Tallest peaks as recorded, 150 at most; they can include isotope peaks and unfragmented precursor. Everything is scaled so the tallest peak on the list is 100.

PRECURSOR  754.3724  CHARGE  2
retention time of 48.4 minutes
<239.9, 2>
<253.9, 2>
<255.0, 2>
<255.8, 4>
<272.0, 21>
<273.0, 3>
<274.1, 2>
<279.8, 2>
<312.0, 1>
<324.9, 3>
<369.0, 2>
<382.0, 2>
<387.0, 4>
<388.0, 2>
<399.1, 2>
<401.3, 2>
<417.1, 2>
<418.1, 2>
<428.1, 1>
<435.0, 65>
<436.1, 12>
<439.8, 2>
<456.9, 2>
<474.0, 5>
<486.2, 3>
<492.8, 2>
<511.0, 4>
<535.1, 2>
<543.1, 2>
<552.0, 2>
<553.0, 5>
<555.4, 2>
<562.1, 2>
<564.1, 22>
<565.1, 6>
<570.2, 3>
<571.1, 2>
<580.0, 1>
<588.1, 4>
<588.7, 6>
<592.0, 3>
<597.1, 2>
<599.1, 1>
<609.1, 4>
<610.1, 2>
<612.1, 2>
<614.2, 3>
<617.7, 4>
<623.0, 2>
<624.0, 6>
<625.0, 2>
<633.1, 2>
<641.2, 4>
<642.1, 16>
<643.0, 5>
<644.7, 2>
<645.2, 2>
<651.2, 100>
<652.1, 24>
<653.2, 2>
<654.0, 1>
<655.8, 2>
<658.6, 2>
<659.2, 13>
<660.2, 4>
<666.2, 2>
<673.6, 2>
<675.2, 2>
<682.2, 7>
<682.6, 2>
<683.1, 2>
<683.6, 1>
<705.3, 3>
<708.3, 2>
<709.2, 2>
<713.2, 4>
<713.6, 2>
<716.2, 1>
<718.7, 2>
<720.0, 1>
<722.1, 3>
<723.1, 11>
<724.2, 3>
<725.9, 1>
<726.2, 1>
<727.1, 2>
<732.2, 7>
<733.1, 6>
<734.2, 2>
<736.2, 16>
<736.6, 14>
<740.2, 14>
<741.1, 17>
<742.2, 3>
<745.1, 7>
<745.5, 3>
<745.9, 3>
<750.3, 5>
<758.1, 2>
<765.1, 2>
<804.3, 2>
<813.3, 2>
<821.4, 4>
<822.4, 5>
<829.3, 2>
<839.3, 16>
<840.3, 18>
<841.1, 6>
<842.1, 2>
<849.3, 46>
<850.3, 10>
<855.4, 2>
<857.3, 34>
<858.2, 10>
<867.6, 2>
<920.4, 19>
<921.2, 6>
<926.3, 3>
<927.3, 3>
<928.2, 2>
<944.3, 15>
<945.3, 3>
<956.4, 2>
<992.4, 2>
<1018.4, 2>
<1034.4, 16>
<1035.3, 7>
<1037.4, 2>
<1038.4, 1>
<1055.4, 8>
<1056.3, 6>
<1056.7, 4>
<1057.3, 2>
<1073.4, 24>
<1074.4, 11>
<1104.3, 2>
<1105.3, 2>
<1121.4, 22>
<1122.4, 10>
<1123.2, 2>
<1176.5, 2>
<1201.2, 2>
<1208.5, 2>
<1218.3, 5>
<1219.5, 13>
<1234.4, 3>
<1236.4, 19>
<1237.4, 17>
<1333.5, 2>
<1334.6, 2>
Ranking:
1. GSELSNAVVSEYPR | very high, 99%
Share of listed intensity explained: 70%
Bond coverage: 11 of 13
Neutral mass: 1506.730 Da
Peak labels:
- 272.0: y2
- 435.0: y3
- 564.1: y4
- 651.2: y5
- 750.3: y6
- 849.3: y7
- 920.4: y8
- 1034.4: y9
- 1121.4: y10
- 617.7: y11^2
- 682.2: y12^2
- 387.0: b4
- 474.0: b5
- 588.1: b6
- 659.2: b7
- 857.3: b9
- 944.3: b10
- 1073.4: b11
- 1236.4: b12
- 417.1: y3-H2O
- 732.2: y6-H2O
- 369.0: b4-H2O
- 570.2: b6-H2O
- 641.2: b7-H2O
- 642.1: b7-NH3
- 740.2: b8-H2O
- 839.3: b9-H2O
- 840.3: b9-NH3
- 926.3: b10-H2O
- 1055.4: b11-H2O
- 1219.5: b12-NH3
- 436.1: y3 M+1
- 565.1: y4 M+1
- 643.0: b7-NH3 M+1
- 652.1: y5 M+1
- 660.2: b7 M+1
- 841.1: b9-NH3 M+1
- 850.3: y7 M+1
- 858.2: b9 M+1
- 921.2: y8 M+1
- 945.3: b10 M+1
- 1035.3: y9 M+1
- 1074.4: b11 M+1
- 1122.4: y10 M+1
- 1237.4: b12 M+1

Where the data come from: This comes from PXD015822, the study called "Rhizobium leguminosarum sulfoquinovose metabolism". Taxon: Rhizobium cf. leguminosarum. Proteolysis was carried out with trypsin. MS2 spectra: CID, acquired on LTQ Orbitrap Elite. The fragment scans are low resolution (about ±0.5 m/z).